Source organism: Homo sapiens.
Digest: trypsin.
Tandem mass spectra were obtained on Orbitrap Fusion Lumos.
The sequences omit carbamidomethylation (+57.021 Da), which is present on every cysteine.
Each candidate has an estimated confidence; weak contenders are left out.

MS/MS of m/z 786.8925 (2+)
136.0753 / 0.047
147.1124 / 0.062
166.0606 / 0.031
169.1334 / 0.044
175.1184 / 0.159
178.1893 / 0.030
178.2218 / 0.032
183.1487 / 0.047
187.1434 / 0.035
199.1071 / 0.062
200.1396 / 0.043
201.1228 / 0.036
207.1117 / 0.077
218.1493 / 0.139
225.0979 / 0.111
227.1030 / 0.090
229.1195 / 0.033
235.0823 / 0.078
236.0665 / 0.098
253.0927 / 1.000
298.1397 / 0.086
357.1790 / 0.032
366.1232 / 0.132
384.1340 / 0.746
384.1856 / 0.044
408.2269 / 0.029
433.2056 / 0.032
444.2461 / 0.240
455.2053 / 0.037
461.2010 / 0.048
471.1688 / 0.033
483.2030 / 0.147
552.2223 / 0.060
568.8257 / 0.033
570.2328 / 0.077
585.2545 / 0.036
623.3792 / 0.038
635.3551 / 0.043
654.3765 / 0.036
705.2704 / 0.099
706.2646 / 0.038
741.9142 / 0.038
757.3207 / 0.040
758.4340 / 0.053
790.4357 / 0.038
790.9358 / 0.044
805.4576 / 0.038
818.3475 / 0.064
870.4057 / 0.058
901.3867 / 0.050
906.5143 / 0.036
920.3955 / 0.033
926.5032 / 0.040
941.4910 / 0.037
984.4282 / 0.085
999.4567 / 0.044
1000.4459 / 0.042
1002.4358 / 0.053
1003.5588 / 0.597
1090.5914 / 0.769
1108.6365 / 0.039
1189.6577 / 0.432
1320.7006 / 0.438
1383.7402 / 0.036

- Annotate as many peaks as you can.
  * 175.1184 = y1 +R
* 635.3551 = y5
* 805.4576 = y7 +AV
* 906.5143 = y8 +T
* 1003.5588 = y9 +P
* 1090.5914 = y10 +S
* 1189.6577 = y11 +V
* 1320.7006 = y12 +M
* 253.0927 = b2 +DH
* 384.1340 = b3 +M
* 483.2030 = b4 +V
* 570.2328 = b5 +S
* 235.0823 = b2-H2O
* 366.1232 = b3-H2O
* 552.2223 = b5-H2O
* 225.0979 = a2
* 455.2053 = a4
* 199.1071 = internal-PT
* 357.1790 = internal-SPTA

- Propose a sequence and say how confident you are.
  DHMVSPTAVAFLER (prob. 0.99)

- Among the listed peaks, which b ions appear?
  b2, b3, b4 and b5.

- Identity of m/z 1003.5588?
  m/z 1003.5588 is y9: the last 9 residues (PTAVAFLER), charge 1+.